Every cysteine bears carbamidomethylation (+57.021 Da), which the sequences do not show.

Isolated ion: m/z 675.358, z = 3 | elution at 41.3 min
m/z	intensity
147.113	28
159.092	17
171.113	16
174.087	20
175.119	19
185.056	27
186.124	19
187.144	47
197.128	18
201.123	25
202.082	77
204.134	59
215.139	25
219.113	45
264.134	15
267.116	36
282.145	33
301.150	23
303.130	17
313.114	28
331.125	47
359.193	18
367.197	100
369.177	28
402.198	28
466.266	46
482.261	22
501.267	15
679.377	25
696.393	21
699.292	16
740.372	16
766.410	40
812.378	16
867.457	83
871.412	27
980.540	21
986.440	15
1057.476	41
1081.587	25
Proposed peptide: NSEPTTSILTITSNVVYGK
Est. probability: 0.99
Matched intensity: 71%
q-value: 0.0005
Residues whose order the peaks leave open: N1-S2, P4-L9, N14-V15
Assigned peaks: 147.113: y1, 174.087: a2, 185.056: b2-NH3, 186.124: y2-H2O, 187.144: LT-CO internal, 197.128: LT-H2O internal, 201.123: SI internal, 202.082: b2, 204.134: y2, 215.139: LT internal, 301.150: SNV internal, 303.130: a3, 313.114: b3-H2O, 331.125: b3, 367.197: y3, 402.198: TSNV internal, 466.266: y4, 482.261: y9-NH3++, 679.377: y6, 699.292: b7-H2O, 766.410: y7, 812.378: b8-H2O, 867.457: y8, 980.540: y9, 1081.587: y10

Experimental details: Digestion was done with trypsin. Tandem mass spectra were obtained on Q Exactive by means of HCD fragmentation.